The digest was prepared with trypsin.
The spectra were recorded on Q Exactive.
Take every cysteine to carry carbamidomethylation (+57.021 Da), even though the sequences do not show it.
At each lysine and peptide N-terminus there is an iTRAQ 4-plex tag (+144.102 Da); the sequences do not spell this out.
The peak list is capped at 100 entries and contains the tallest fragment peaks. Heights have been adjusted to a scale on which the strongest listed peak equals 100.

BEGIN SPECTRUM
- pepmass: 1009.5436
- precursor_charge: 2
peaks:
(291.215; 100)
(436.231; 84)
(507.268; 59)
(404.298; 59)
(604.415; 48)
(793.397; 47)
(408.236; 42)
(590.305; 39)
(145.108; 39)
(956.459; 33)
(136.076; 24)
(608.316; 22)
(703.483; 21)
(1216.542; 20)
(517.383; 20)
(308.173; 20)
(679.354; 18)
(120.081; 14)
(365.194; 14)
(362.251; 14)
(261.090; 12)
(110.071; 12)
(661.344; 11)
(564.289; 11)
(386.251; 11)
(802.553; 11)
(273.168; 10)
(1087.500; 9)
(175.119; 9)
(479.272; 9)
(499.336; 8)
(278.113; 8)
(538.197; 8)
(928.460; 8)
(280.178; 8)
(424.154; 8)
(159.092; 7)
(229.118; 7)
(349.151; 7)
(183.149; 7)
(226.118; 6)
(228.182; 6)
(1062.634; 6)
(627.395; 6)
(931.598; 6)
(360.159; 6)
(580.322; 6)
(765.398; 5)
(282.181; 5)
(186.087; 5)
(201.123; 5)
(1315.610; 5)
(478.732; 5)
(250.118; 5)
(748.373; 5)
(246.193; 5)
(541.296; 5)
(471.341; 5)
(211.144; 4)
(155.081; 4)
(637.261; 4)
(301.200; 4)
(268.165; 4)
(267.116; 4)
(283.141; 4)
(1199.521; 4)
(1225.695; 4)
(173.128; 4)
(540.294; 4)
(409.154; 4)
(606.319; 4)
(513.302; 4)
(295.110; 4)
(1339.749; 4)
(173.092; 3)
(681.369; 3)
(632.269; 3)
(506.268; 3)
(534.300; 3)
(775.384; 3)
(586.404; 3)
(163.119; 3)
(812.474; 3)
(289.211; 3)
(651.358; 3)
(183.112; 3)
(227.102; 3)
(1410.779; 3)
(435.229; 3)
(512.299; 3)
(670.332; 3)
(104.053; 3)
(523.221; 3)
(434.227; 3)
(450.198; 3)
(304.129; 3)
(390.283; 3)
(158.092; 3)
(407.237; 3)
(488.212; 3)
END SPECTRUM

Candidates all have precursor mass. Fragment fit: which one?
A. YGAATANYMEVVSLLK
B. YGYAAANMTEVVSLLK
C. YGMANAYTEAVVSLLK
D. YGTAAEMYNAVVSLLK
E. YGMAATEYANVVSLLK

A
Matched fragment ions of the b and y series: 22 for A, 13 for B, 10 for C, 12 for D and 10 for E.

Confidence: 0.99
Annotated peaks: 291.22 -> y1 +K, 404.30 -> y2 +L, 517.38 -> y3 +L, 604.42 -> y4 +S, 703.48 -> y5 +V, 802.55 -> y6 +V, 931.60 -> y7 +E, 1062.63 -> y8 +M, 1225.70 -> y9 +Y, 1339.75 -> y10 +N, 1410.78 -> y11 +A, 308.17 -> b1 +Y, 365.19 -> b2 +G, 436.23 -> b3 +A, 507.27 -> b4 +A, 608.32 -> b5 +T, 679.35 -> b6 +A, 793.40 -> b7 +N, 956.46 -> b8 +Y, 1087.50 -> b9 +M, 1216.54 -> b10 +E, 1315.61 -> b11 +V, 586.40 -> y4-H2O, 590.31 -> b5-H2O, 661.34 -> b6-H2O, 775.38 -> b7-H2O, 1199.52 -> b10-NH3, 280.18 -> a1, 408.24 -> a3, 479.27 -> a4, 580.32 -> a5, 651.36 -> a6, 765.40 -> a7, 928.46 -> a8, 155.08 -> internal AT-H2O, 158.09 -> internal AN-CO, 173.09 -> internal AT, 173.13 -> internal SL-CO, 183.11 -> internal SL-H2O, 186.09 -> internal AN, 201.12 -> internal SL, 229.12 -> internal EV, 250.12 -> internal NY-CO, 261.09 -> internal ME, 267.12 -> internal YM-CO, 278.11 -> internal NY, 295.11 -> internal YM, 349.15 -> internal ANY, 360.16 -> internal MEV, 409.15 -> internal NYM, 424.15 -> internal YME, 450.20 -> internal TANY, 523.22 -> internal YMEV, 538.20 -> internal NYME, 104.05 -> imm(M), 136.08 -> imm(Y), 145.11 -> cleaved tag